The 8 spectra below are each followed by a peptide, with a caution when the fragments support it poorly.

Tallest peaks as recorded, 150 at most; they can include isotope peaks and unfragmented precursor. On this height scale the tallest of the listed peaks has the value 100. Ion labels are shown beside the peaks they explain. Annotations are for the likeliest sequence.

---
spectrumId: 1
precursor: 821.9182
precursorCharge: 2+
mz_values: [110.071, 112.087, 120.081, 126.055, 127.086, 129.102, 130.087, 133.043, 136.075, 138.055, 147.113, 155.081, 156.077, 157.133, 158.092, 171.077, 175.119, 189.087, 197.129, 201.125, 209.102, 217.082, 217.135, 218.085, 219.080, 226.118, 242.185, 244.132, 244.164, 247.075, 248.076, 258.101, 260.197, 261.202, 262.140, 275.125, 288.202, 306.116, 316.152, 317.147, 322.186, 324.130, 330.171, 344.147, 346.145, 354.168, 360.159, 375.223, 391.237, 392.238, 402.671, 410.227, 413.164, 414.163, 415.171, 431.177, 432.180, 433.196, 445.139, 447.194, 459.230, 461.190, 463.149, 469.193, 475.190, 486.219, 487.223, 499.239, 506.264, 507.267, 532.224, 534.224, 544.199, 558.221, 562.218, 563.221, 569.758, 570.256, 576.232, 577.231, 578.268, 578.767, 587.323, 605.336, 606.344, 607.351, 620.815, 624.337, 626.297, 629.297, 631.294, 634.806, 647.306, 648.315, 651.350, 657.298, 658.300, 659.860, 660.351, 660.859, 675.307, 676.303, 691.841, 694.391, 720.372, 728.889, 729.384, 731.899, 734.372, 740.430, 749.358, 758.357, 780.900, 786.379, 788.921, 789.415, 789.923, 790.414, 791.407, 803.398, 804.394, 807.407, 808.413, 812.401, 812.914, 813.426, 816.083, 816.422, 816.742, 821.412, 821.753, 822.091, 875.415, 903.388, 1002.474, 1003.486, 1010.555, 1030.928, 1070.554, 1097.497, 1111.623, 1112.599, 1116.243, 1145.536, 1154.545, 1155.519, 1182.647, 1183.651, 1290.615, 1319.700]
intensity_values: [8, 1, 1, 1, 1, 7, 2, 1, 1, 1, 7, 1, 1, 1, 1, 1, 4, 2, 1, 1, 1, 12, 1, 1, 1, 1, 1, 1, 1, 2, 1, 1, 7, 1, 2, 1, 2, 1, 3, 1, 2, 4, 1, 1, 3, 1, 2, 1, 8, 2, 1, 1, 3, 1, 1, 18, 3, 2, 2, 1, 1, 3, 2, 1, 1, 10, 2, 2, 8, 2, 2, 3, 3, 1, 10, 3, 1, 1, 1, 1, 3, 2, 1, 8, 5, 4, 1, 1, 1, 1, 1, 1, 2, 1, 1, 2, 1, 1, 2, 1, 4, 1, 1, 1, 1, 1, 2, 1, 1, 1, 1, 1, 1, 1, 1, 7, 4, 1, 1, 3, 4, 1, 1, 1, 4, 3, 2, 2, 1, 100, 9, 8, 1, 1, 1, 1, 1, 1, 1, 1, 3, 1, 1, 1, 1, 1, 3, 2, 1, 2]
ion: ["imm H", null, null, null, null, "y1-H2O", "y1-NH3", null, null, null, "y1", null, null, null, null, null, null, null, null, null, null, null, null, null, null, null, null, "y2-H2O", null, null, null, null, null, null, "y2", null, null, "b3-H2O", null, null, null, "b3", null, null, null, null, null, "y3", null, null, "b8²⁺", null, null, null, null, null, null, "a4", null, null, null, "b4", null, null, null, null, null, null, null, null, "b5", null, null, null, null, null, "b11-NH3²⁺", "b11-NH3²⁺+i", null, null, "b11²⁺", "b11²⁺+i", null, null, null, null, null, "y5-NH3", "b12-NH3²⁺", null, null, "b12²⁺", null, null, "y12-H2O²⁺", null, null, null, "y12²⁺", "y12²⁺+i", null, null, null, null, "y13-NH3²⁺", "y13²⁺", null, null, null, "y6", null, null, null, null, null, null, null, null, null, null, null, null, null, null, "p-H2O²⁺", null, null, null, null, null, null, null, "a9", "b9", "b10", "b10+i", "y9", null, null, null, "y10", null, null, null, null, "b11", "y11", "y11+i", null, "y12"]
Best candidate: ADHHATNGVVH[Oxidation]LIDK (0.90)
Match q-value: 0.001

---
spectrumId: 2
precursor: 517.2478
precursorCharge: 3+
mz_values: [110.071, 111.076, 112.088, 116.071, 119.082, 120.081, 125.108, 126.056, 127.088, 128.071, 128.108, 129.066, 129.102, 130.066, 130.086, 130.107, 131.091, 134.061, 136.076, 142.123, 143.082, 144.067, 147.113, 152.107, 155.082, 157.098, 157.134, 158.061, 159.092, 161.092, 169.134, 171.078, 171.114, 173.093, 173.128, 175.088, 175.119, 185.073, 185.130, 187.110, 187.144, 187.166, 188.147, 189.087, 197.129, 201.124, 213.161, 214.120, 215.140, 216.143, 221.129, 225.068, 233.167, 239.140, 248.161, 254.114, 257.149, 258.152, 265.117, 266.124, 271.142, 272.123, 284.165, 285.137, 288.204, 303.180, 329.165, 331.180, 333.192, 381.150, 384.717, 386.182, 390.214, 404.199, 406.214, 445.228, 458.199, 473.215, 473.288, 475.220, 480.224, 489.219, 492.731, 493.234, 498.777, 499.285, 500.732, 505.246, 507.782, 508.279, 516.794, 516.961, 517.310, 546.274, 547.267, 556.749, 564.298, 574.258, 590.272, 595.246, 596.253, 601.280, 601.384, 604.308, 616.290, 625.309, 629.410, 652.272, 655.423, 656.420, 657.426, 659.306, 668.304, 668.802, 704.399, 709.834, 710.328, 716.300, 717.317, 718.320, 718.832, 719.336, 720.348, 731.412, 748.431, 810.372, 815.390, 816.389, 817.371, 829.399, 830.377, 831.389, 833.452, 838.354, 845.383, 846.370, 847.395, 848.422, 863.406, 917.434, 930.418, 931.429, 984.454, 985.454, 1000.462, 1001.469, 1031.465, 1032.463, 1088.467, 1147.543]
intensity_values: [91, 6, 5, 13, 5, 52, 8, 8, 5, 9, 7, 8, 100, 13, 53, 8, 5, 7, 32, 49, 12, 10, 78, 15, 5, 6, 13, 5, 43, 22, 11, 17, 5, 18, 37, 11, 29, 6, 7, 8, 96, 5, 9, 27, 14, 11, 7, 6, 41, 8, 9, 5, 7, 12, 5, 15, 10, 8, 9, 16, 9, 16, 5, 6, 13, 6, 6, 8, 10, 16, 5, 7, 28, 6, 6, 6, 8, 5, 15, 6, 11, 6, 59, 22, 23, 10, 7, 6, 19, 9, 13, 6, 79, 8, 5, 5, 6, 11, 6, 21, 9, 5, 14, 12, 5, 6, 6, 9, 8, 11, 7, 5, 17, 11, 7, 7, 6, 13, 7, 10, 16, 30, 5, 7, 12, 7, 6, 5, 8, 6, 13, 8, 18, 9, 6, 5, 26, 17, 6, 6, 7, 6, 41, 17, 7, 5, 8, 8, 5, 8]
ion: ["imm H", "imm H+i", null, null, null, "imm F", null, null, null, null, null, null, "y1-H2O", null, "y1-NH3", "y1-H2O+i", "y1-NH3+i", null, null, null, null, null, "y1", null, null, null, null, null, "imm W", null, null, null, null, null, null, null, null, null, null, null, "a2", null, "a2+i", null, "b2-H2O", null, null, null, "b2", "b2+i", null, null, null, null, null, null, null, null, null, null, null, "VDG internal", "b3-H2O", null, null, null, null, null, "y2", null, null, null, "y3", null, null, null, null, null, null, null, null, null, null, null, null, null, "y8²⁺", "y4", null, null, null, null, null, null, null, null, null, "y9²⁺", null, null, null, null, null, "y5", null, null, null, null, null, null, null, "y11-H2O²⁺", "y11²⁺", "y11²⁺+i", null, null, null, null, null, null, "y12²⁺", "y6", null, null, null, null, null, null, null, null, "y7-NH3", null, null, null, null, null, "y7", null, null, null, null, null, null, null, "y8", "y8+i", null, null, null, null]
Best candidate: ITSTFH[Oxidation]QDVDGWK (0.45); or other (0.55)

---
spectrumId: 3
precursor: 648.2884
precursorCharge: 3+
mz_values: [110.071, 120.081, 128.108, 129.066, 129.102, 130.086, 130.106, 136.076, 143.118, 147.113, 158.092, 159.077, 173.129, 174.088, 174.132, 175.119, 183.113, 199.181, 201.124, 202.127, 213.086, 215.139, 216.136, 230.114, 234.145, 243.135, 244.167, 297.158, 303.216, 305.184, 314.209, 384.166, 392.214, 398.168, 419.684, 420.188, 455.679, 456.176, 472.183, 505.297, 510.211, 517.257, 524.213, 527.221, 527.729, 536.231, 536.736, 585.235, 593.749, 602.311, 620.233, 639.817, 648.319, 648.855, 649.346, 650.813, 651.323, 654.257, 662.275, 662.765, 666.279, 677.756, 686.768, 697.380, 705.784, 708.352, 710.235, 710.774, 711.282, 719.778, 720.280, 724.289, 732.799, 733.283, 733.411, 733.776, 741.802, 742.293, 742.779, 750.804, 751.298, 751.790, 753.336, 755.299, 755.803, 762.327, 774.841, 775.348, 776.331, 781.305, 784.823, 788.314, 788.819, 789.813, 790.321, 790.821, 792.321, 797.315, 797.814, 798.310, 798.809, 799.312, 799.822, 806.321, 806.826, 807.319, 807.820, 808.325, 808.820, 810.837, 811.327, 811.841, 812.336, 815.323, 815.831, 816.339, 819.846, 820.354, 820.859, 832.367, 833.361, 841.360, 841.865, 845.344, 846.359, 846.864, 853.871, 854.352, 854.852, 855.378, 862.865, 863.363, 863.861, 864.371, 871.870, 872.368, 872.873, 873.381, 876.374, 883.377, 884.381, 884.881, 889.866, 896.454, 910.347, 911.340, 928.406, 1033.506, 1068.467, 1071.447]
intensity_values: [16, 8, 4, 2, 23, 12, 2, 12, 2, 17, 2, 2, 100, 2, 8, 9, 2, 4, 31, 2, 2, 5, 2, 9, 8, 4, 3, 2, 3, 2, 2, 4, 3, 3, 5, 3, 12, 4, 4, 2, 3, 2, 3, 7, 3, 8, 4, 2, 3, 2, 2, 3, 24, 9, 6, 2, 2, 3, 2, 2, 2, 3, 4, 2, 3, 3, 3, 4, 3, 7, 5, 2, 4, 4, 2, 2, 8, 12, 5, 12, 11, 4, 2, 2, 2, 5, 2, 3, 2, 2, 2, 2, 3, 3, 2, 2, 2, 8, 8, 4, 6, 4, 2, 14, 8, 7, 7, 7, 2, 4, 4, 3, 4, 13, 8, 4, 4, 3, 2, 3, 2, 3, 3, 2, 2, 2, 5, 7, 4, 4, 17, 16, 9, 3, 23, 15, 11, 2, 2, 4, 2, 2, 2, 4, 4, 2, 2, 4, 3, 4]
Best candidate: no confident match

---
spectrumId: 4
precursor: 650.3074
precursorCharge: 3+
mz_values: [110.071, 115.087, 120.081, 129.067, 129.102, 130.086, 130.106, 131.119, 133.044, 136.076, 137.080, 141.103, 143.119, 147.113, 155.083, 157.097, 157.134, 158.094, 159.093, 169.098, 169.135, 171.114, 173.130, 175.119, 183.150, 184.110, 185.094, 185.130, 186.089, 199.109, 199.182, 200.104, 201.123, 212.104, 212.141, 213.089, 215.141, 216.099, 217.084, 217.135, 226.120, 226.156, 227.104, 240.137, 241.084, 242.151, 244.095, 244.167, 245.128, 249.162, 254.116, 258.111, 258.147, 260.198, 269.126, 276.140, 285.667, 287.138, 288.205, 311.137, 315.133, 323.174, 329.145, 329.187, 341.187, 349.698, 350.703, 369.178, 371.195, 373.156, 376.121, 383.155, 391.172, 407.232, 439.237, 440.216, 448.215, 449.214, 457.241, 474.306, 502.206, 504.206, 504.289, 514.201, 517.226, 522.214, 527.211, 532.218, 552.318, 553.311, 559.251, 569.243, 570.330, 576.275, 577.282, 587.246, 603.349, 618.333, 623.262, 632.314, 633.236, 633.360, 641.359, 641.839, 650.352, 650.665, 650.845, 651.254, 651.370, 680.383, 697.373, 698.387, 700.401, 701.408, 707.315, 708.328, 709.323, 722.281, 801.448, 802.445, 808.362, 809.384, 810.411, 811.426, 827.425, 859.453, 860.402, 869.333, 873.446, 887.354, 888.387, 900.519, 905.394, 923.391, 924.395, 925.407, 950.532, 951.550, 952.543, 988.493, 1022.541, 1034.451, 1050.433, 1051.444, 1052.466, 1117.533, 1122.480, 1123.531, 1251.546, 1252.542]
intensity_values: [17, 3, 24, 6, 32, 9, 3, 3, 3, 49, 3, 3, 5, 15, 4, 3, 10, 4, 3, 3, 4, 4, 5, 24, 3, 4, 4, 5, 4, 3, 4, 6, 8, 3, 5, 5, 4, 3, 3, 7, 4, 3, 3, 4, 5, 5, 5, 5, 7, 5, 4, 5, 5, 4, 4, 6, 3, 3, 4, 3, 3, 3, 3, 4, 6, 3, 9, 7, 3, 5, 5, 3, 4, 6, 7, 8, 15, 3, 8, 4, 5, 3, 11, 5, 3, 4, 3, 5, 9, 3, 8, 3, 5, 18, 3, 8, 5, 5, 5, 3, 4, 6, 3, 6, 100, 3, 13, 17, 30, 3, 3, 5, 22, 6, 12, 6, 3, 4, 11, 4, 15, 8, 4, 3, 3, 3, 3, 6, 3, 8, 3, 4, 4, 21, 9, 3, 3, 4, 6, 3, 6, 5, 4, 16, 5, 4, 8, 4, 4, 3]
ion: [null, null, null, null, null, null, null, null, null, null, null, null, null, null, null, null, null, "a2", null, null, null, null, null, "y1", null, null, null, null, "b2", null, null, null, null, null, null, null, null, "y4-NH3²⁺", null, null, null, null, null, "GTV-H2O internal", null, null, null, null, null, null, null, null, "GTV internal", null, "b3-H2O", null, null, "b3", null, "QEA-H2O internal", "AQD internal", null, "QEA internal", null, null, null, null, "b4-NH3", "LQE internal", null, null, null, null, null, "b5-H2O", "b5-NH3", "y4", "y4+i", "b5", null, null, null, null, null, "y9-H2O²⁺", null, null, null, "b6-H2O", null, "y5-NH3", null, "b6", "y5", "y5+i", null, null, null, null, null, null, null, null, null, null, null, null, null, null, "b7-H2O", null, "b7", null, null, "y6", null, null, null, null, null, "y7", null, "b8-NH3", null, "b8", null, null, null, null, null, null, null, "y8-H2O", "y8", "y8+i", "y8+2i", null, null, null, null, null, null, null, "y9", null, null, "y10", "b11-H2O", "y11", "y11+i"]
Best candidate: QGTVALQEAQDTMQGTS[Formyl]R (0.65); or QGTVALQEAQDTMQGT[Formyl]SR (0.25)
The fragments leave the site open.

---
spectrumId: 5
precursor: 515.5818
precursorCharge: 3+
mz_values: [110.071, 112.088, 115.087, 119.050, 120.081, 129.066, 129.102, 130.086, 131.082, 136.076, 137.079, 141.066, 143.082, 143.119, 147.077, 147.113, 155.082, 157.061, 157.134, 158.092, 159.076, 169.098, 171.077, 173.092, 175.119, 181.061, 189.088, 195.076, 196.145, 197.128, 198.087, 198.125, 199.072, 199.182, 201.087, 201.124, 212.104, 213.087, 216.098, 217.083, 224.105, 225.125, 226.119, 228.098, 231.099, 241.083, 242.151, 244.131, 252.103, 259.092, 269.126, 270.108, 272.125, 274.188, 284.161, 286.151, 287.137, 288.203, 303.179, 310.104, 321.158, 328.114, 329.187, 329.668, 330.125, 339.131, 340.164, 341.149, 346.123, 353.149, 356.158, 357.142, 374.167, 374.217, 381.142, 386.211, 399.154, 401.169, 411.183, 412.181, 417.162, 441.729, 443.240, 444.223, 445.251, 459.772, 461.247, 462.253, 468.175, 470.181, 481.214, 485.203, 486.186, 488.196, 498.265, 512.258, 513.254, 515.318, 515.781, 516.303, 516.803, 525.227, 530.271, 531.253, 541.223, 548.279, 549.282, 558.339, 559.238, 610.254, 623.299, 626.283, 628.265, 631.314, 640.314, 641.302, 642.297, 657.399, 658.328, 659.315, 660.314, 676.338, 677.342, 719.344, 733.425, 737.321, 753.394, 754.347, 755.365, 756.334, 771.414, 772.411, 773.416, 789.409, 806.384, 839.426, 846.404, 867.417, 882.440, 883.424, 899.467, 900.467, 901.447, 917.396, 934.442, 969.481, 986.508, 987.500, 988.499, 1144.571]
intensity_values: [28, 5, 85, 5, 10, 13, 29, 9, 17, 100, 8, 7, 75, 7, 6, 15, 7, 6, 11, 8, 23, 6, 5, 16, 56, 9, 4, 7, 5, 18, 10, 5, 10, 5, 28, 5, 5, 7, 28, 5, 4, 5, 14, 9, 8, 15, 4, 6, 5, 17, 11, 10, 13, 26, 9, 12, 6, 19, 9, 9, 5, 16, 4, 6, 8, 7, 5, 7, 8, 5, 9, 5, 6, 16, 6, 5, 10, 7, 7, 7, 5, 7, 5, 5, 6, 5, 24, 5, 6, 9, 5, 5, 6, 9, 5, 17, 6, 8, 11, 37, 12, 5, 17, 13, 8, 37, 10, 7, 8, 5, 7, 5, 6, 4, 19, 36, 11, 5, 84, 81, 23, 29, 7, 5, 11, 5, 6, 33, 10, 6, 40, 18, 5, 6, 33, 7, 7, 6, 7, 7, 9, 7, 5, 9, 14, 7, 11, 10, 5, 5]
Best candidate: no peptide assigned

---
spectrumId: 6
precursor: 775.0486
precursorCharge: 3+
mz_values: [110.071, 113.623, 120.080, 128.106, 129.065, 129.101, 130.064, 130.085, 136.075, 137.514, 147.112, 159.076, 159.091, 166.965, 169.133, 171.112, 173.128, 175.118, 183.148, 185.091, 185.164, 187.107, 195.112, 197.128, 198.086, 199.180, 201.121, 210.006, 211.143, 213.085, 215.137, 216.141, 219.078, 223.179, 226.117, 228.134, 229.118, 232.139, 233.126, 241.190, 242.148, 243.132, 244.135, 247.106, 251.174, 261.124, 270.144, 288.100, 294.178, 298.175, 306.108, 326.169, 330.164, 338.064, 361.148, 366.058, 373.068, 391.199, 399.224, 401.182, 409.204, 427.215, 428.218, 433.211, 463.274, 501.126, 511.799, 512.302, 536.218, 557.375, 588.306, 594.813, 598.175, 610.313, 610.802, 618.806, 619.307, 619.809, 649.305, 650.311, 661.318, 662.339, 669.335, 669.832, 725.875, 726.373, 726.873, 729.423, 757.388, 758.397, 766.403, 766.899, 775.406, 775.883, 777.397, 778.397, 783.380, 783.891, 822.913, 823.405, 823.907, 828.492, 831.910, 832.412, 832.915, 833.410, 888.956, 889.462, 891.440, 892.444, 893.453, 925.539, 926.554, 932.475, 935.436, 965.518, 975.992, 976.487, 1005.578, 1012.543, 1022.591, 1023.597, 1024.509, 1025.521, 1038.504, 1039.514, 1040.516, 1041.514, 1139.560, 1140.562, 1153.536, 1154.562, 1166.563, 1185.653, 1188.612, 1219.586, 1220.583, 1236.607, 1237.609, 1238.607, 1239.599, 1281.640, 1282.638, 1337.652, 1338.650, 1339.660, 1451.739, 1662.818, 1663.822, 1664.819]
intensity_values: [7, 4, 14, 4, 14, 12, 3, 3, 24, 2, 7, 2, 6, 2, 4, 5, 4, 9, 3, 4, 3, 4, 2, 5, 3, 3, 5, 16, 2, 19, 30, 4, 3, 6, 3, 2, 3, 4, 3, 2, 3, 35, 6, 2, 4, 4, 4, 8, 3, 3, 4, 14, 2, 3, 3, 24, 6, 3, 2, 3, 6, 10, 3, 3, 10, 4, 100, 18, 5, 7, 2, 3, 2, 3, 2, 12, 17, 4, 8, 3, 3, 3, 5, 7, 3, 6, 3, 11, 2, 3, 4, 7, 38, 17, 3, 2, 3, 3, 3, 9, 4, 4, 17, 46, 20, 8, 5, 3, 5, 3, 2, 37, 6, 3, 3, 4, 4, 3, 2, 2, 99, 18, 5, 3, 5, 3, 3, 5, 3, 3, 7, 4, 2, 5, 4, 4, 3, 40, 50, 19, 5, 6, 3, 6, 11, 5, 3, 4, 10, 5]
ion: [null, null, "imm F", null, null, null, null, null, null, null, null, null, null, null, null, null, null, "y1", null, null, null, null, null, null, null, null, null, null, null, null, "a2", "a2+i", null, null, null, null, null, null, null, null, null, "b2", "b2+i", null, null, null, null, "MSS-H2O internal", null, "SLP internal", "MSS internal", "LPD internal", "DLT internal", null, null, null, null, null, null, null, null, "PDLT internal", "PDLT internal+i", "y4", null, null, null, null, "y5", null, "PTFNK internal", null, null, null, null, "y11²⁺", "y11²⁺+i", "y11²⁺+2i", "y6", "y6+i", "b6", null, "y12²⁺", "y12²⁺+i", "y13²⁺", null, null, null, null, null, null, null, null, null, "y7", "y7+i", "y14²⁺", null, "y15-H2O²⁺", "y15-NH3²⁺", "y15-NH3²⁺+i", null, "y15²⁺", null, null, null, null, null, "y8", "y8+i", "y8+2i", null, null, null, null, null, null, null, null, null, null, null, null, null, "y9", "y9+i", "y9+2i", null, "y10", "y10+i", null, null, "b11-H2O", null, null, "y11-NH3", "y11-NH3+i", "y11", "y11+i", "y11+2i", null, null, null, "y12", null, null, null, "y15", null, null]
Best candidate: LEMSSLPDLTPTFNKLCGNSR (0.99)
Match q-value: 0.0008

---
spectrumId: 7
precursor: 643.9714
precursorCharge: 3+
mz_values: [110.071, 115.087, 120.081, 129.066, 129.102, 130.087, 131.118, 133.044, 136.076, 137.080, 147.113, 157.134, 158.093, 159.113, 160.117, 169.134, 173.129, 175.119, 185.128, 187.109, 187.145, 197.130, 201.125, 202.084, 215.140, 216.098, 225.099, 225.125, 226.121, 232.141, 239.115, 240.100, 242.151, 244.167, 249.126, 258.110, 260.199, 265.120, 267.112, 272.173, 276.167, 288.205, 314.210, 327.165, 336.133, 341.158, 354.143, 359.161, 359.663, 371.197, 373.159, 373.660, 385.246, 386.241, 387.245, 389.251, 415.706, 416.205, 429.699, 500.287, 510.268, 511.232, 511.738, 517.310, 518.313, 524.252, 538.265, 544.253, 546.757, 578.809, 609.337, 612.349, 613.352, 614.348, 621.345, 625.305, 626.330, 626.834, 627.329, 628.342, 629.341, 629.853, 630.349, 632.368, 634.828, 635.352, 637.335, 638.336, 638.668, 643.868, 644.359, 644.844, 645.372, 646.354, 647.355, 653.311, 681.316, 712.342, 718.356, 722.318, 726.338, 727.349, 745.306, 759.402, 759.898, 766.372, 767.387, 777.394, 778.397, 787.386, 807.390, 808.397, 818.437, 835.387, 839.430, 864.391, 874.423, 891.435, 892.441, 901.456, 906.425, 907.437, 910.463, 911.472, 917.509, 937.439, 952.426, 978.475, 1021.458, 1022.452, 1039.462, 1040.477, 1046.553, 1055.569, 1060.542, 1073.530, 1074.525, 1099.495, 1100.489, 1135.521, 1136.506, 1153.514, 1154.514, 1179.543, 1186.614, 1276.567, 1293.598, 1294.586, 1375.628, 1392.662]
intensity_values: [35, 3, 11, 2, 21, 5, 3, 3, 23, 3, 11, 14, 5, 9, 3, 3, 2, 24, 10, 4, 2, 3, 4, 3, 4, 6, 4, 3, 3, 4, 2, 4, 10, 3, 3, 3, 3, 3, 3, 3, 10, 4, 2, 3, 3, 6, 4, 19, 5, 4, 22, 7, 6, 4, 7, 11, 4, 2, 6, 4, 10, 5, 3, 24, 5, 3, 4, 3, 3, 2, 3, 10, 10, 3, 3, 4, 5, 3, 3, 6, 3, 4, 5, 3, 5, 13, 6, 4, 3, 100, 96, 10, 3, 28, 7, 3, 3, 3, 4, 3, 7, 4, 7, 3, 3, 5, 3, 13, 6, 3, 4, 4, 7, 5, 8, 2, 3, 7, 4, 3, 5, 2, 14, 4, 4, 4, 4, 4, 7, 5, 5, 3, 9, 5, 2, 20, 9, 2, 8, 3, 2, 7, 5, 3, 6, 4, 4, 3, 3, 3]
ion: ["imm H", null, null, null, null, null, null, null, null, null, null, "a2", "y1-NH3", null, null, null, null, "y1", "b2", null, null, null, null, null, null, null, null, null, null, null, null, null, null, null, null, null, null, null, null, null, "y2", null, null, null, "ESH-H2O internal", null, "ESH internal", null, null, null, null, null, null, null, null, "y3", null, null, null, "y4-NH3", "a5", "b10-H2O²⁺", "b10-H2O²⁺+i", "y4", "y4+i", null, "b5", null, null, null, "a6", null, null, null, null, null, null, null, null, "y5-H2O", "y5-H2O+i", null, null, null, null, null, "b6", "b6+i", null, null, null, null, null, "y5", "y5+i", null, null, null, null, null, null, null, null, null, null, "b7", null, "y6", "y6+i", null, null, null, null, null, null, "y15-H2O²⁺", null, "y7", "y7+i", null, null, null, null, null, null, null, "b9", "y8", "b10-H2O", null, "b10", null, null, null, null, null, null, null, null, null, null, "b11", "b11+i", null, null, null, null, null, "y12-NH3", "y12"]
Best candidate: LAESHVES[Formyl]ASNMEQLTR (0.65); or LAESHVESAS[Formyl]NMEQLTR (0.15); or other (0.20)
The fragments leave the site open.

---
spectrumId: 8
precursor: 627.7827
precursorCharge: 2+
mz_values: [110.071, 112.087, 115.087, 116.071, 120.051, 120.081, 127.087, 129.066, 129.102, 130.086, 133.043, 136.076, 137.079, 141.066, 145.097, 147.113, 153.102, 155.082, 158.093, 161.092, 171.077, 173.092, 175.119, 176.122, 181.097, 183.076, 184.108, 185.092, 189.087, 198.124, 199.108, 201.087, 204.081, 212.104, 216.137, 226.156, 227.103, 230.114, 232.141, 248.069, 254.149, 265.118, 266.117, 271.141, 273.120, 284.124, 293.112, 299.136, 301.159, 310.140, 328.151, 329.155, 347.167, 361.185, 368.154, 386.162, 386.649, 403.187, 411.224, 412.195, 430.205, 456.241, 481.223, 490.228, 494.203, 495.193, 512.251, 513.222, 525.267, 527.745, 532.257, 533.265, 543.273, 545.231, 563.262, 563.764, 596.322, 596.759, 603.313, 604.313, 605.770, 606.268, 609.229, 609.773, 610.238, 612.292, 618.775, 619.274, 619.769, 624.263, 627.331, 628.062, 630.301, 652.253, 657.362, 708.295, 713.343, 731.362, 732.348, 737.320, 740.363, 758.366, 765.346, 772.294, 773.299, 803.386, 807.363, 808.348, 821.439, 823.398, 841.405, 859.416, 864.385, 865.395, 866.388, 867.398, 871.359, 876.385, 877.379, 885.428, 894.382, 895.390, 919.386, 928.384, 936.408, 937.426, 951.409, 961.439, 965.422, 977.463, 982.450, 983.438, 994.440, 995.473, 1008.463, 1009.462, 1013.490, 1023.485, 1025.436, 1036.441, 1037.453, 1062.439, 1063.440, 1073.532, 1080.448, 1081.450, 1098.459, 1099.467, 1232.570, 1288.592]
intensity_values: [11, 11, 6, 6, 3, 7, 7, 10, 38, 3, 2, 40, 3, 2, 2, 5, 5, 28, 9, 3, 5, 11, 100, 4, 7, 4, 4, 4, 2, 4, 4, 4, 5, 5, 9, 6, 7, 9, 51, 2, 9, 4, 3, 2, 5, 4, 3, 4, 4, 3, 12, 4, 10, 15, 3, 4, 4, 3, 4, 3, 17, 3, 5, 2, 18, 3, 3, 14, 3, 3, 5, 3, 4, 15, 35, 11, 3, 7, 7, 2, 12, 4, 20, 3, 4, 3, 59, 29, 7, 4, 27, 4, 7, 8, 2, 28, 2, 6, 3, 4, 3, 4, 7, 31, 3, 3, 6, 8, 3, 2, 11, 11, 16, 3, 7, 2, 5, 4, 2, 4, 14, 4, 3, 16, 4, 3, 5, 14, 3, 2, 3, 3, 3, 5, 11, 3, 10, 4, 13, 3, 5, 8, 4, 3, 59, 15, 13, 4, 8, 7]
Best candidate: none found

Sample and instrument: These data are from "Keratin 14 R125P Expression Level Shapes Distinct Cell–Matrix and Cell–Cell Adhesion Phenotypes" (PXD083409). Species: Homo sapiens. The study asks how the expression level of the dominant keratin 14 R125P mutation, which causes epidermolysis bullosa simplex, reshapes the adhesome and matrisome. Integrin adhesion complexes were isolated from isogenic human keratinocyte lines expressing defined ratios of wild-type and mutant K14 and quantified by label-free spectral-count proteomics. The sample: material: integrin adhesion complexes from keratinocytes; time: 72 h culture; extract: DTBP-crosslinked integrin adhesion complex isolation, in-gel trypsin digestion. Protein cleavage by trypsin. The instrument was Q Exactive HF.